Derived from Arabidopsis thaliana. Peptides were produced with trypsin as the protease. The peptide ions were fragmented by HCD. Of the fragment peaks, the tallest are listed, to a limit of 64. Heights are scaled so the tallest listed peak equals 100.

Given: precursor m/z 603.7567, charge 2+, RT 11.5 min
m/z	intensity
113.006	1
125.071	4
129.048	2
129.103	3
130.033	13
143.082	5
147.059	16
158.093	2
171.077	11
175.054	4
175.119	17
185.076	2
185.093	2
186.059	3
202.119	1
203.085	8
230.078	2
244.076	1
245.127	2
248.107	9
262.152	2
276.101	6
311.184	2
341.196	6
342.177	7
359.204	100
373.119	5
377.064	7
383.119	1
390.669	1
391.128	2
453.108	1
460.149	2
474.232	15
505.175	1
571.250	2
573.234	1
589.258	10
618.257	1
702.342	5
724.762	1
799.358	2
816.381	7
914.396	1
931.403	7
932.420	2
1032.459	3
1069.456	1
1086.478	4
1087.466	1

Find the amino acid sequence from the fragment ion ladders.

Precursor at m/z 603.7567 and 2+, hence neutral mass 1205.499 Da.

y ions in order from the C-terminus, measured from water plus a proton (19.018):
y1 175.119: +156.101 = R
y2 262.152: +87.033 = S
y3 359.204: +97.052 = P
y4 474.232: +115.028 = D
y5 589.258: +115.026 = D
y6 702.342: +113.084 = L/I
y7 816.381: +114.039 = N
y8 931.403: +115.022 = D
y9 1032.459: +101.056 = T
Delta mass, final y ion to intact peptide (MH+): 174.05 = a mass that would fit S + S

b series, N-terminal residue first, counted from a proton (1.007):
b2 276.101: +275.094 = a gap, perhaps M(+15.99) + Q
b3 391.128: +115.027 = D
b4 505.175: +114.047 = N
b5 618.257: +113.082 = L/I

From these steps alone: [174.05 Da]TDNLDDPSR. L stands for leucine or isoleucine, which have the same mass.

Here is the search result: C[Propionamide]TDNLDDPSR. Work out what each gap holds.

The gap of 174.05 is C[Propionamide], calculated 174.046.
Whole peptide: calculated 1205.498 Da, measured 1205.499.

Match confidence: 0.90
Peak labels: 175.12 [y1], 262.15 [y2], 359.20 [y3], 474.23 [y4], 589.26 [y5], 702.34 [y6], 816.38 [y7], 931.40 [y8], 1032.46 [y9], 276.10 [b2], 391.13 [b3], 505.18 [b4], 618.26 [b5], 158.09 [y1-NH3], 245.13 [y2-NH3], 341.20 [y3-H2O], 342.18 [y3-NH3], 571.25 [y5-H2O], 799.36 [y7-NH3], 914.40 [y8-NH3], 373.12 [b3-H2O], 147.06 [a1], 248.11 [a2], 185.09 [int(PS)], 230.08 [int(DN)]